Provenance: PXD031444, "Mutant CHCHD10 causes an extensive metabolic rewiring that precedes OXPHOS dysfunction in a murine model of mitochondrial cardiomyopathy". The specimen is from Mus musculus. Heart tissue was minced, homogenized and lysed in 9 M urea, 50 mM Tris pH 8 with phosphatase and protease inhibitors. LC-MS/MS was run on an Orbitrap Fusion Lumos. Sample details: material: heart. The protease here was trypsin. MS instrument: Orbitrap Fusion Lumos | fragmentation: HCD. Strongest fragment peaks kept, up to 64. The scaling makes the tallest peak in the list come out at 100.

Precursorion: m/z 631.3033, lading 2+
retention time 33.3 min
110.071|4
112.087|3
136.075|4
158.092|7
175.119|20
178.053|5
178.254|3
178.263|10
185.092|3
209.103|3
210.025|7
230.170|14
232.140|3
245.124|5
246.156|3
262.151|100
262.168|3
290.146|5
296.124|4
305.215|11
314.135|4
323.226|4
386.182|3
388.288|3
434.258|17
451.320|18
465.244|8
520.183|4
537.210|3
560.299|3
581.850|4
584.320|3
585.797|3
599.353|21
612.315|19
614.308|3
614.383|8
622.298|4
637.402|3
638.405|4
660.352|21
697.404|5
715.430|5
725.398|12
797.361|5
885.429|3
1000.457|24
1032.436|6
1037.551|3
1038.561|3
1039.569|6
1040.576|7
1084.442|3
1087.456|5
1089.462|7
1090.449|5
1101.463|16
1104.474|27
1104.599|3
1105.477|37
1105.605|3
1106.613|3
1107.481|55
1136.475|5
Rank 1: (tmtpro)-C(cam)FIC(cam)DSR
ID confidence: 50%
Close rivals: (tmtpro)-C(cam)FLC(cam)DSR - 50%
These differ only by I and L, which have the same mass.
Matched peaks, assuming the first: imm. R-NH3 (112.087), y1-NH3 (158.092), y1 (175.119), y2-NH3 (245.124), y2 (262.151), tag ion (305.215), b1 (465.244), y4-NH3 (520.183), y4 (537.210), a2 (584.320), b2 (612.315), prec-H2O++ (622.298), a3 (697.404), b3 (725.398), y6 (797.361), b4 (885.429), b5 (1000.457)